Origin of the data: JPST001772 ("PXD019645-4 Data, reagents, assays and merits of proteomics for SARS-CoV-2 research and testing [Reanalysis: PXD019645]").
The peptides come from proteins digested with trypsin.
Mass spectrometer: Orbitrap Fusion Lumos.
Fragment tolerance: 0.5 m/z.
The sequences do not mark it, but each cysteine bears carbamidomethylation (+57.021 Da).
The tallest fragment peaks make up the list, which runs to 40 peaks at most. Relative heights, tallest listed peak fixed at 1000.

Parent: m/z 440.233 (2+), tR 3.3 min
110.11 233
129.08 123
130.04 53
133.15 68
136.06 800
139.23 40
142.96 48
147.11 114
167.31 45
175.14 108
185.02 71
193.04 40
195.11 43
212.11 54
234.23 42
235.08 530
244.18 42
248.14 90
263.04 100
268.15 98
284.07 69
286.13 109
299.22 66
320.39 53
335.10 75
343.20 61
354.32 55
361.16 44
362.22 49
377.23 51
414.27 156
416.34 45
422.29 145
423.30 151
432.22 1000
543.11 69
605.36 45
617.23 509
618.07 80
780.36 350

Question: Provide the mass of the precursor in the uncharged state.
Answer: Taking the proton mass 1.00728 off the m/z and then multiplying by 2 gives 878.451 Da.

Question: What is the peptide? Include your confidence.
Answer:
1) VYGQPSTK: almost certain

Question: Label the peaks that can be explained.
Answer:
147.11,y1+
248.14,y2+
335.10,y3+
432.22,y4+
617.23,y6+
780.36,y7+
263.04,b2+
129.08,y1-H2O+
414.27,y4-H2O+
235.08,a2+
136.06,imm(Y)
618.07,y6+ M+1

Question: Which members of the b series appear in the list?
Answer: b2.

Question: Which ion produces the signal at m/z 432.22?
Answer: That's y4+ at m/z 432.22, in other words the last 4 residues (PSTK), charge 1+.

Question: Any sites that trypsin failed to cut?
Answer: No, none.

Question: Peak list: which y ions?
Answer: y1, y2, y3, y4, y6 and y7.